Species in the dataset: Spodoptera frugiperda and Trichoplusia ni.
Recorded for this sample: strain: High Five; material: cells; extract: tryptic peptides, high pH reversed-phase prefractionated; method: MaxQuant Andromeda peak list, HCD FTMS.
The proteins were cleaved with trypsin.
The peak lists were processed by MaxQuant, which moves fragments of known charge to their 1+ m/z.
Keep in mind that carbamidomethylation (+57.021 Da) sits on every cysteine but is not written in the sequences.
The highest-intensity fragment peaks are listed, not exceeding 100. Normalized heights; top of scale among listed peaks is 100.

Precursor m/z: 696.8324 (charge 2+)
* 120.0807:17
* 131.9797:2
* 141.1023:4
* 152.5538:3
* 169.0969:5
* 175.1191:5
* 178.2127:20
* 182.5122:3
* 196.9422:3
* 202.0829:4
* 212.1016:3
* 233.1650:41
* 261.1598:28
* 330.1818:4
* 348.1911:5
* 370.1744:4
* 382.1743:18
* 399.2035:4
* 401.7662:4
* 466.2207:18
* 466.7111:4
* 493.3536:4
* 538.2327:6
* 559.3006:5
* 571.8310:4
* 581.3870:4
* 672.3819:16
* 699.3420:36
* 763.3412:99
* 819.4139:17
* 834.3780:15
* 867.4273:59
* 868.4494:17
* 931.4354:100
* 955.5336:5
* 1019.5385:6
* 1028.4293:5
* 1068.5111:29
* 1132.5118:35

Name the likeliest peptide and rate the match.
{"IFSNPAPQSM(+15.99)ER": 0.99}

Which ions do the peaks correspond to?
175.1191 y1, 538.2327 y4, 763.3412 y6, 382.1743 y6++, 834.3780 y7, 931.4354 y8, 466.2207 y8++, 1132.5118 y10, 261.1598 b2, 348.1911 b3, 699.3420 y6-CH4SO, 867.4273 y8-CH4SO, 1068.5111 y10-CH4SO, 330.1818 b3-H2O, 233.1650 a2, 141.1023 internal-PA-CO, 169.0969 internal-PA, 202.0829 internal-SN, 212.1016 internal-NP, 370.1744 internal-SNPA, 120.0807 immonium F

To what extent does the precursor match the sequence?
The theoretical m/z is 696.8325, which gives an error of -0.1 ppm.

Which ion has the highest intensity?
At m/z 931.4354 the ion is y8, which denotes the last 8 residues (PAPQSMER), charge 1+.

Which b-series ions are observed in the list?
b2 and b3.

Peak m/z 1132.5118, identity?
m/z 1132.5118 is labelled y10, which refers to the last 10 residues (SNPAPQSMER), charge 1+.